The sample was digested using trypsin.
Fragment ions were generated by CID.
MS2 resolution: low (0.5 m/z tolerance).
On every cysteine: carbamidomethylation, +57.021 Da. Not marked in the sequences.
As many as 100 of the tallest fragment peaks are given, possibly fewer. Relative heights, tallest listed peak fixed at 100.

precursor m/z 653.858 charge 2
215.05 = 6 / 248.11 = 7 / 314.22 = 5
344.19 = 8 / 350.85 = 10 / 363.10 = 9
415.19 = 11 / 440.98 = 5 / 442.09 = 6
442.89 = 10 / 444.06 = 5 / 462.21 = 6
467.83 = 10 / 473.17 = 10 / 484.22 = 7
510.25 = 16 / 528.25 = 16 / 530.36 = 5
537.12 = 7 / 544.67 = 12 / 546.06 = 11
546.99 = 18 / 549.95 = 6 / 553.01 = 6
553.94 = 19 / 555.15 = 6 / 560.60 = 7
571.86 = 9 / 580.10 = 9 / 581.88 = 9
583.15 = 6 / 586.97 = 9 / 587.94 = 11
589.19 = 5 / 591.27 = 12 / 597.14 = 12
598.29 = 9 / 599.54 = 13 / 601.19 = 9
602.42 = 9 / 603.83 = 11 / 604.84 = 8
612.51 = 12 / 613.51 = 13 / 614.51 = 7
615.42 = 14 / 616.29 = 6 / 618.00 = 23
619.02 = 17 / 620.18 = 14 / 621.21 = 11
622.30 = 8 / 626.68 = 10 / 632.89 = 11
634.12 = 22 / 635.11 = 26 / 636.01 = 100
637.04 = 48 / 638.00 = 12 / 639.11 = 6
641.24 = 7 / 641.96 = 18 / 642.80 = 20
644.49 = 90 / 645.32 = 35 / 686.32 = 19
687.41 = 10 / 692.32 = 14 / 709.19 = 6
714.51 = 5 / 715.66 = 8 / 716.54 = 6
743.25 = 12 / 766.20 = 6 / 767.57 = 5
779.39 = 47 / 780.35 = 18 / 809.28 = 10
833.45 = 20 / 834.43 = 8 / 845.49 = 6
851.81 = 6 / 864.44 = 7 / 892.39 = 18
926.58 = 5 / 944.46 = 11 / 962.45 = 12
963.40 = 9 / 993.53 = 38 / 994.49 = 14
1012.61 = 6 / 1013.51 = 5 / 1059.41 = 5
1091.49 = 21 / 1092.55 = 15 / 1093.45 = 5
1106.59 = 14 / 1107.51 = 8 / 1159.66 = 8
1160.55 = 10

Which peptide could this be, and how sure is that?
1. SLITLSTEVDTK (near certain, 99%)

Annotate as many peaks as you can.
{"y2": 248.11, "b3": 314.22, "y3": 363.10, "b4": 415.19, "y4": 462.21, "b5-H2O": 510.25, "b5": 528.25, "y10++": 553.94, "y5": 591.27, "b6": 615.42, "b6 isotope": 616.29, "p-H2O++": 644.49, "y6": 692.32, "y7": 779.39, "y7 isotope": 780.35, "b8": 845.49, "y8": 892.39, "b9-H2O": 926.58, "b9": 944.46, "y9": 993.53, "y9 isotope": 994.49, "y10": 1106.59, "y10 isotope": 1107.51, "b11": 1160.55}

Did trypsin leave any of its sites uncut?
The peptide contains none.

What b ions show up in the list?
b3, b4, b5, b6, b8, b9 and b11.

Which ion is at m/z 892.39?
The signal at m/z 892.39 is annotated y8: the last 8 residues (LSTEVDTK), charge 1+.